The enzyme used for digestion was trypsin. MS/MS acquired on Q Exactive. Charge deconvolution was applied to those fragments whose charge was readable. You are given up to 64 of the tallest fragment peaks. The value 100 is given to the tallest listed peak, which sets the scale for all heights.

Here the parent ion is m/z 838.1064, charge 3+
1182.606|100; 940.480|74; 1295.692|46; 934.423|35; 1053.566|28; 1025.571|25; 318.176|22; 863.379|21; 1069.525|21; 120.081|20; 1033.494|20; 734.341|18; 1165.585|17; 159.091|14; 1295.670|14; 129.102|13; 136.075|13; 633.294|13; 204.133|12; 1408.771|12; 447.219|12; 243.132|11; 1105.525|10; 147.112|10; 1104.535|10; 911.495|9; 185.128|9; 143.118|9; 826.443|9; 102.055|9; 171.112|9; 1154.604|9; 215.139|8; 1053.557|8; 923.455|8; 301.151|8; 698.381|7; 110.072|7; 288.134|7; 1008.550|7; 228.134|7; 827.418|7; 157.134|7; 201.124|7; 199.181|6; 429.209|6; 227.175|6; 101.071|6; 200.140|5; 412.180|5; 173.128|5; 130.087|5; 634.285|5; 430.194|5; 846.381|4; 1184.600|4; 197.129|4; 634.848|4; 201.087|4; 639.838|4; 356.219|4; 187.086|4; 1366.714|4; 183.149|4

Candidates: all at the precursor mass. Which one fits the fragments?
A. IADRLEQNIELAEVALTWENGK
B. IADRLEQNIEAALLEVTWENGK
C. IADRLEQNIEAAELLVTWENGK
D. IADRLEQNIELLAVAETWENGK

Answer: D (IADRLEQNIELLAVAETWENGK).

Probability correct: 0.99
Assigned peaks: b10 (1182.606), b8 (940.480), b11 (1295.692), y8 (934.423), b9 (1053.566), a9 (1025.571), y3 (318.176), y7 (863.379), y9 (1033.494), y6 (734.341), b10-NH3 (1165.585), immonium W (159.091), y1-H2O (129.102), y5 (633.294), y2 (204.133), b12 (1408.771), y4 (447.219), int LE (243.132), y1 (147.112), y10 (1104.535), b2 (185.128), int AV-CO (143.118), b7 (826.443), immonium E (102.055), int AV (171.112), a10 (1154.604), int LE-CO (215.139), b8-NH3 (923.455), y3-NH3 (301.151), b6 (698.381), int TW (288.134), int NI (228.134), a2 (157.134), int LL-CO (199.181), y4-H2O (429.209), int LL (227.175), immonium Q (101.071), int NI-CO (200.140), y1-NH3 (130.087), y4-NH3 (430.194), int AE (201.087), b11-NH3++ (639.838), int IEL (356.219)